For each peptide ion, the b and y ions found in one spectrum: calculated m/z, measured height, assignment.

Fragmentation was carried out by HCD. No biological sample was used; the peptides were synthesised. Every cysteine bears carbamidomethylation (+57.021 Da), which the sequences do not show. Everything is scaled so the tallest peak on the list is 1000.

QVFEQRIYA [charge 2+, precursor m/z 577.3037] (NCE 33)
mass = 1025.542 height = 60 assignment = y8
mass = 926.473 height = 1000 assignment = y7
mass = 901.489 height = 20 assignment = b7
mass = 788.405 height = 30 assignment = b6
mass = 779.405 height = 320 assignment = y6
mass = 650.362 height = 330 assignment = y5
mass = 532.780 height = 70 assignment = b8^2
mass = 522.303 height = 100 assignment = y4
mass = 253.118 height = 120 assignment = y2
mass = 228.134 height = 90 assignment = b2

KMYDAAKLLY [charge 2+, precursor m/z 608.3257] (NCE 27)
mass = 1087.549 height = 308 assignment = y9
mass = 1034.570 height = 132 assignment = b9
mass = 956.509 height = 472 assignment = y8
mass = 921.486 height = 593 assignment = b8
mass = 808.402 height = 516 assignment = b7
mass = 680.307 height = 450 assignment = b6
mass = 678.419 height = 176 assignment = y6
mass = 609.270 height = 121 assignment = b5
mass = 607.381 height = 99 assignment = y5
mass = 538.233 height = 209 assignment = b4
mass = 536.344 height = 132 assignment = y4
mass = 517.789 height = 1000 assignment = b9^2
mass = 461.247 height = 648 assignment = b8^2
mass = 423.206 height = 110 assignment = b3
mass = 408.249 height = 44 assignment = y3
mass = 404.705 height = 44 assignment = b7^2
mass = 295.165 height = 483 assignment = y2
mass = 260.143 height = 176 assignment = b2
mass = 182.081 height = 242 assignment = y1

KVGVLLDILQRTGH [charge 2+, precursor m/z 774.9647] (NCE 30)
mass = 1420.827 height = 100 assignment = y13
mass = 1393.853 height = 80 assignment = b13
mass = 1321.759 height = 440 assignment = y12
mass = 1264.737 height = 70 assignment = y11
mass = 1235.783 height = 60 assignment = b11
mass = 1165.669 height = 910 assignment = y10
mass = 1079.682 height = 90 assignment = b10
mass = 1052.585 height = 850 assignment = y9
mass = 951.624 height = 100 assignment = b9
mass = 939.501 height = 1000 assignment = y8
mass = 838.540 height = 200 assignment = b8
mass = 824.474 height = 670 assignment = y7
mass = 725.456 height = 400 assignment = b7
mass = 711.390 height = 610 assignment = y6
mass = 710.917 height = 330 assignment = y13^2
mass = 697.430 height = 130 assignment = b13^2
mass = 668.919 height = 60 assignment = b12^2
mass = 661.383 height = 890 assignment = y12^2
mass = 632.872 height = 30 assignment = y11^2
mass = 618.395 height = 30 assignment = b11^2
mass = 610.429 height = 380 assignment = b6
mass = 598.306 height = 330 assignment = y5
mass = 583.338 height = 90 assignment = y10^2
mass = 526.796 height = 60 assignment = y9^2
mass = 497.345 height = 360 assignment = b5
mass = 470.247 height = 290 assignment = y4
mass = 384.261 height = 350 assignment = b4
mass = 314.146 height = 140 assignment = y3
mass = 285.192 height = 70 assignment = b3
mass = 228.171 height = 170 assignment = b2
mass = 213.098 height = 170 assignment = y2
mass = 156.077 height = 770 assignment = y1

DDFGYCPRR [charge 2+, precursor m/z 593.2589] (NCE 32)
mass = 1011.399 height = 20 assignment = b8
mass = 808.388 height = 20 assignment = y6
mass = 598.214 height = 10 assignment = b5
mass = 588.303 height = 20 assignment = y4
mass = 535.745 height = 330 assignment = y8^2
mass = 478.232 height = 1000 assignment = y7^2
mass = 435.151 height = 50 assignment = b4
mass = 428.273 height = 30 assignment = y3
mass = 404.698 height = 40 assignment = y6^2
mass = 378.130 height = 20 assignment = b3
mass = 376.187 height = 20 assignment = y5^2
mass = 294.655 height = 10 assignment = y4^2
mass = 231.061 height = 50 assignment = b2
mass = 175.119 height = 130 assignment = y1

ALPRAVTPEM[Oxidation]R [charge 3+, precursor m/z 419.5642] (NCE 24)
mass = 709.436 height = 30 assignment = b7
mass = 649.297 height = 20 assignment = y5
mass = 608.388 height = 30 assignment = b6
mass = 593.324 height = 10 assignment = y10^2
mass = 548.250 height = 140 assignment = y4
mass = 536.782 height = 1000 assignment = y9^2
mass = 451.197 height = 10 assignment = y3
mass = 322.154 height = 20 assignment = y2
mass = 274.628 height = 100 assignment = y4^2
mass = 185.128 height = 80 assignment = b2

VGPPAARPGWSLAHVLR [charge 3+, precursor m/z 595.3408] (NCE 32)
mass = 1135.637 height = 20 assignment = y10
mass = 1076.564 height = 30 assignment = b11
mass = 842.973 height = 180 assignment = y16^2
mass = 814.463 height = 130 assignment = y15^2
mass = 803.452 height = 40 assignment = b9
mass = 765.936 height = 1000 assignment = y14^2
mass = 717.410 height = 110 assignment = y13^2
mass = 681.891 height = 40 assignment = y12^2
mass = 646.373 height = 10 assignment = y11^2
mass = 595.327 height = 240 assignment = b12^2
mass = 351.203 height = 10 assignment = b4
mass = 262.669 height = 10 assignment = y4^2
mass = 254.150 height = 10 assignment = b3
mass = 175.119 height = 40 assignment = y1
mass = 157.097 height = 20 assignment = b2

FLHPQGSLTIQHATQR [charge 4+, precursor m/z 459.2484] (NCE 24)
mass = 981.515 height = 43 assignment = b9
mass = 954.512 height = 32 assignment = y8
mass = 880.468 height = 32 assignment = b8
mass = 767.383 height = 194 assignment = b7
mass = 740.380 height = 204 assignment = y6
mass = 718.884 height = 656 assignment = y13^2
mass = 680.352 height = 97 assignment = b6
mass = 612.321 height = 387 assignment = y5
mass = 606.328 height = 409 assignment = y11^2
mass = 577.817 height = 140 assignment = y10^2
mass = 562.973 height = 333 assignment = y15^3
mass = 547.803 height = 108 assignment = b10^2
mass = 534.301 height = 387 assignment = y9^2
mass = 525.278 height = 365 assignment = y14^3
mass = 479.592 height = 742 assignment = y13^3
mass = 477.759 height = 1000 assignment = y8^2
mass = 475.262 height = 258 assignment = y4
mass = 453.910 height = 32 assignment = b12^3
mass = 440.737 height = 32 assignment = b8^2
mass = 427.236 height = 355 assignment = y7^2
mass = 404.225 height = 129 assignment = y3
mass = 398.219 height = 344 assignment = b3
mass = 384.195 height = 65 assignment = b7^2
mass = 370.694 height = 118 assignment = y6^2
mass = 356.537 height = 65 assignment = y9^3
mass = 340.679 height = 32 assignment = b6^2
mass = 318.842 height = 54 assignment = y8^3
mass = 312.169 height = 75 assignment = b5^2
mass = 306.664 height = 151 assignment = y5^2
mass = 261.160 height = 86 assignment = b2
mass = 175.119 height = 75 assignment = y1

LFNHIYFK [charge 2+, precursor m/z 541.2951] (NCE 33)
mass = 968.499 height = 140 assignment = y7
mass = 821.430 height = 1000 assignment = y6
mass = 788.409 height = 130 assignment = b6
mass = 707.388 height = 180 assignment = y5
mass = 625.346 height = 180 assignment = b5
mass = 570.329 height = 190 assignment = y4
mass = 512.262 height = 280 assignment = b4
mass = 484.753 height = 230 assignment = y7^2
mass = 457.245 height = 250 assignment = y3
mass = 411.219 height = 160 assignment = y6^2
mass = 375.203 height = 30 assignment = b3
mass = 354.197 height = 70 assignment = y5^2
mass = 294.181 height = 250 assignment = y2
mass = 261.160 height = 140 assignment = b2
mass = 147.113 height = 760 assignment = y1

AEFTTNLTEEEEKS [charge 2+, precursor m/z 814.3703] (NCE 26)
mass = 1427.654 height = 280 assignment = y12
mass = 1394.596 height = 30 assignment = b12
mass = 1280.585 height = 640 assignment = y11
mass = 1179.538 height = 760 assignment = y10
mass = 1078.490 height = 660 assignment = y9
mass = 1007.468 height = 40 assignment = b9
mass = 964.447 height = 470 assignment = y8
mass = 878.425 height = 40 assignment = b8
mass = 851.363 height = 1000 assignment = y7
mass = 777.378 height = 200 assignment = b7
mass = 750.315 height = 320 assignment = y6
mass = 714.330 height = 380 assignment = y12^2
mass = 664.294 height = 60 assignment = b6
mass = 640.796 height = 70 assignment = y11^2
mass = 621.273 height = 300 assignment = y5
mass = 590.272 height = 30 assignment = y10^2
mass = 550.251 height = 70 assignment = b5
mass = 492.230 height = 230 assignment = y4
mass = 449.203 height = 300 assignment = b4
mass = 363.187 height = 210 assignment = y3
mass = 348.155 height = 400 assignment = b3
mass = 234.145 height = 300 assignment = y2
mass = 201.087 height = 920 assignment = b2

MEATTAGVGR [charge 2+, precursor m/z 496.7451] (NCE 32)
mass = 861.442 height = 250 assignment = y9
mass = 732.400 height = 1000 assignment = y8
mass = 661.363 height = 450 assignment = y7
mass = 560.315 height = 370 assignment = y6
mass = 459.267 height = 270 assignment = y5
mass = 433.175 height = 30 assignment = b4
mass = 388.230 height = 220 assignment = y4
mass = 332.127 height = 190 assignment = b3
mass = 331.209 height = 20 assignment = y3
mass = 280.661 height = 20 assignment = y6^2
mass = 261.090 height = 550 assignment = b2
mass = 232.140 height = 60 assignment = y2
mass = 175.119 height = 90 assignment = y1

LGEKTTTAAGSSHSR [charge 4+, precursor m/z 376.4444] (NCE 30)
mass = 974.465 height = 30 assignment = y10
mass = 873.417 height = 120 assignment = y9
mass = 772.370 height = 220 assignment = y8
mass = 731.393 height = 30 assignment = b7
mass = 701.333 height = 550 assignment = y7
mass = 630.295 height = 1000 assignment = y6
mass = 602.307 height = 60 assignment = y12^2
mass = 573.274 height = 310 assignment = y5
mass = 538.260 height = 80 assignment = y11^2
mass = 487.736 height = 50 assignment = y10^2
mass = 486.242 height = 350 assignment = y4
mass = 463.895 height = 90 assignment = y14^3
mass = 437.212 height = 110 assignment = y9^2
mass = 401.874 height = 80 assignment = y12^3
mass = 399.210 height = 280 assignment = y3
mass = 386.688 height = 240 assignment = y8^2
mass = 351.170 height = 550 assignment = y7^2
mass = 315.651 height = 590 assignment = y6^2
mass = 300.155 height = 30 assignment = b3
mass = 287.141 height = 230 assignment = y5^2
mass = 262.151 height = 240 assignment = y2
mass = 243.625 height = 190 assignment = y4^2
mass = 200.109 height = 160 assignment = y3^2
mass = 175.119 height = 60 assignment = y1
mass = 171.113 height = 100 assignment = b2

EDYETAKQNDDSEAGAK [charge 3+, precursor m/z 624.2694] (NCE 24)
mass = 1034.438 height = 28 assignment = y10
mass = 906.380 height = 111 assignment = y9
mass = 871.379 height = 111 assignment = y16^2
mass = 813.866 height = 444 assignment = y15^2
mass = 792.337 height = 139 assignment = y8
mass = 732.334 height = 500 assignment = y14^2
mass = 677.310 height = 250 assignment = y7
mass = 667.813 height = 1000 assignment = y13^2
mass = 617.289 height = 472 assignment = y12^2
mass = 581.770 height = 278 assignment = y11^2
mass = 562.283 height = 194 assignment = y6
mass = 475.251 height = 56 assignment = y5
mass = 453.694 height = 28 assignment = y9^2
mass = 408.140 height = 83 assignment = b3
mass = 346.208 height = 83 assignment = y4
mass = 275.171 height = 28 assignment = y3
mass = 245.077 height = 194 assignment = b2
mass = 147.113 height = 56 assignment = y1

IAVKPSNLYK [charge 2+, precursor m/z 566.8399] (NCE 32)
mass = 1019.588 height = 70 assignment = y9
mass = 986.567 height = 30 assignment = b9
mass = 948.551 height = 170 assignment = y8
mass = 849.483 height = 260 assignment = y7
mass = 823.504 height = 130 assignment = b8
mass = 721.388 height = 1000 assignment = y6
mass = 710.420 height = 110 assignment = b7
mass = 624.335 height = 30 assignment = y5
mass = 537.303 height = 20 assignment = y4
mass = 510.298 height = 220 assignment = y9^2
mass = 474.779 height = 60 assignment = y8^2
mass = 425.245 height = 140 assignment = y7^2
mass = 423.260 height = 20 assignment = y3
mass = 361.198 height = 20 assignment = y6^2
mass = 355.713 height = 10 assignment = b7^2
mass = 310.176 height = 120 assignment = y2
mass = 284.197 height = 50 assignment = b3
mass = 185.128 height = 380 assignment = b2
mass = 147.113 height = 130 assignment = y1